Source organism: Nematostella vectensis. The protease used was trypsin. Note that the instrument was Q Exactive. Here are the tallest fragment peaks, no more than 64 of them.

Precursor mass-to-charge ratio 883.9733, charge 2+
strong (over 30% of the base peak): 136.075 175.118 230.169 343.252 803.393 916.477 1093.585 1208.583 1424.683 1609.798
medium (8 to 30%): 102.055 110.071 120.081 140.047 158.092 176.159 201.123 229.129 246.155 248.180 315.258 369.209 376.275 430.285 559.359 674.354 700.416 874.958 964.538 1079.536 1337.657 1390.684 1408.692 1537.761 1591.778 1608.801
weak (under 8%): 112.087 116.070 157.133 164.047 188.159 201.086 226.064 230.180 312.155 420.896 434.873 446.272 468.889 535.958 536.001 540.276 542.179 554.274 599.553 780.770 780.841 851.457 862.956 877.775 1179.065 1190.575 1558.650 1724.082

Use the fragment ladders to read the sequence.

The precursor appears at m/z 883.9733 with charge 2+; its neutral mass is 1765.932 Da.

The y-ion series, read from the C-terminus, with a start of 19.018 (water plus a proton):
y1 175.118: +156.100 = R
y2 246.155: +71.037 = A
y4 446.272: +200.117 = maybe L/I + S, or T + V; order not shown
y5 559.359: +113.087 = L/I
y7 851.457: +292.098 = maybe E + Y; order not shown
y8 964.538: +113.081 = L/I
y9 1093.585: +129.047 = E
y11 1337.657: +244.072 = maybe D + E, or M(+15.99) + P; order not shown
y12 1424.683: +87.026 = S
Delta (MH+ - last y): 342.26 = L/I with the terminal +229.16

b ladder, starting at 1.007 for a proton, read from the N-terminus:
b1 343.252: +342.245 = L/I with the terminal +229.16
b2 430.285: +87.033 = S
b4 674.354: +244.069 = maybe D + E, or M(+15.99) + P; order not shown
b5 803.393: +129.039 = E
b6 916.477: +113.084 = L/I
b7 1079.536: +163.059 = Y
b8 1208.583: +129.047 = E
b10 1408.692: +200.109 = maybe L/I + S, or T + V; order not shown
Whole peptide (MH+, less water) minus the last b ion: 340.24 = residues not identified by this step

Across the two ladders, b 1408.692 to the complement of y 446.272: 87.02 = S
Across the two ladders, b 1408.692 to the complement of y 246.155: 113.10 = L/I

These singly charged ions give only part of the sequence: [+229.1629]-LS[gap 244.069]ELYELSLAR. L = Leu or Ile.

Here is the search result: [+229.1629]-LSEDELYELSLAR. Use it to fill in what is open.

ED weighs 244.070, for the gap of 244.069.
Peptide mass: 1765.930 Da (calculated).

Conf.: very strong
Ion assignments: immonium E (102.055) | immonium R-NH3 (112.087) | immonium Y (136.075) | y_1-NH3 (158.092) | y_1 (175.118) | int. LS (201.123) | y_2-NH3 (229.129) | whole tag (230.169) | y_2 (246.155) | a_1 (315.258) | b_1 (343.252) | b_2 (430.285) | y_4 (446.272) | y_5 (559.359) | b_4 (674.354) | b_5 (803.393) | y_7 (851.457) | parent-H2O^2+ (874.958) | b_6 (916.477) | y_8 (964.538) | b_7 (1079.536) | y_9 (1093.585) | b_8-H2O (1190.575) | b_8 (1208.583) | y_11 (1337.657) | b_10-H2O (1390.684) | b_10 (1408.692) | y_12 (1424.683)